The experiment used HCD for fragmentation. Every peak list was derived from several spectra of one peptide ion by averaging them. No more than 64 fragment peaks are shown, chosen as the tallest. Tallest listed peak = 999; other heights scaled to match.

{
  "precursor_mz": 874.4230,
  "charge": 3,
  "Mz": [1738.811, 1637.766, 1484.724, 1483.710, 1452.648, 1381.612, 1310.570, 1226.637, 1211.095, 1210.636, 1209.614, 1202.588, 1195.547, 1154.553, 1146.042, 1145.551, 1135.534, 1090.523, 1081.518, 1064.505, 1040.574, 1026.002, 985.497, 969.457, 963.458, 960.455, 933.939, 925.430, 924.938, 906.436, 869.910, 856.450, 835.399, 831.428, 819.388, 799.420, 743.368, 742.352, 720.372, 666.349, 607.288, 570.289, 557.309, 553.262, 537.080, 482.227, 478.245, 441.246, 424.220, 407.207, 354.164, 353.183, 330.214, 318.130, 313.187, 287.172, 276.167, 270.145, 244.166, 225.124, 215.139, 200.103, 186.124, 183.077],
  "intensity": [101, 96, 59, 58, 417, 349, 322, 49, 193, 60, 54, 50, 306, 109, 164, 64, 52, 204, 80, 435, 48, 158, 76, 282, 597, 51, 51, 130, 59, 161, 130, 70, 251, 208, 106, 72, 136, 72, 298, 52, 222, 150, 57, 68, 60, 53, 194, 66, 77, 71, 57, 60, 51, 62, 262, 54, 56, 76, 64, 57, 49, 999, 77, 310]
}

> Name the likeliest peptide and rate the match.
  AQLQEIAQTK[Carboxymethyl]AADMTGADIEAMTR (high, 99%)

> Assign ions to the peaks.
183.077 -> b2-NH3 | 200.103 -> b2 | 276.167 -> y2 | 313.187 -> b3 | 407.207 -> y3 | 424.220 -> b4-NH3 | 441.246 -> b4 | 478.245 -> y4 | 553.262 -> b5-NH3 | 570.289 -> b5 | 607.288 -> y5 | 666.349 -> b6-NH3 | 720.372 -> y6 | 835.399 -> y7 | 906.436 -> y8 | 925.430 -> y17-H2O++ | 963.458 -> y9 | 1064.505 -> y10 | 1146.042 -> y21-H2O++ | 1195.547 -> y11 | 1202.588 -> y22-H2O++ | 1310.570 -> y12 | 1381.612 -> y13 | 1452.648 -> y14

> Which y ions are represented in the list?
y2, y3, y4, y5, y6, y7, y8, y9, y10, y11, y12, y13 and y14.

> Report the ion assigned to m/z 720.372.
The peak at m/z 720.372 is y6: the last 6 residues (IEAMTR), charge 1+.